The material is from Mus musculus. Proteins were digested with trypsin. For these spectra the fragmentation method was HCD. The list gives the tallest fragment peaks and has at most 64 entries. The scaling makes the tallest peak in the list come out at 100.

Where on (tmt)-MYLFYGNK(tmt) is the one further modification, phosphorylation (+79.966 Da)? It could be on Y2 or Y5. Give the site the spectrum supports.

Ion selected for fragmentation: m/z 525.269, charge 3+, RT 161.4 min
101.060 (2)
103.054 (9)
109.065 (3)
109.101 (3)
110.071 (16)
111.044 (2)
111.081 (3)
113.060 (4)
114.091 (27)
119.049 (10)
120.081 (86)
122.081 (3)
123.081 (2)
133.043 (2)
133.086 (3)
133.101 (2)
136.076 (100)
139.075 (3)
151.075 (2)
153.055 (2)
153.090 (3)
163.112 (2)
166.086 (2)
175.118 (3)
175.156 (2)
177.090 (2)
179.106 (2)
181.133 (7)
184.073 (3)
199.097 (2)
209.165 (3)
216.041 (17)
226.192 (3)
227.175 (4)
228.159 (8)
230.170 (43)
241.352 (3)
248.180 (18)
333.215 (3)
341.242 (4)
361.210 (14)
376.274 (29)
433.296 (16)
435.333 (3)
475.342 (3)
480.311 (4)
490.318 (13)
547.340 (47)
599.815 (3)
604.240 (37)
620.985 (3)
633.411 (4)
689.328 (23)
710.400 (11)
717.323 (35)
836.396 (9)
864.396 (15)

(tmt)-MY(ph)LFYGNK(tmt), modified at Y2. With the modification on Y2 there is a fit to b_2+ at 604.240, b_3+ at 717.323 and b_4+ at 864.396; with it on Y5 there is not.

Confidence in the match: very high, 99%
Fragment ions:
120.081: immonium F
136.076: immonium Y
216.041: immonium Y(ph)
230.170: whole tag
333.215: a_1+
361.210: b_1+
376.274: y_1+
490.318: y_2+
547.340: y_3+
604.240: b_2+
689.328: a_3+
710.400: y_4+
717.323: b_3+
836.396: a_4+
864.396: b_4+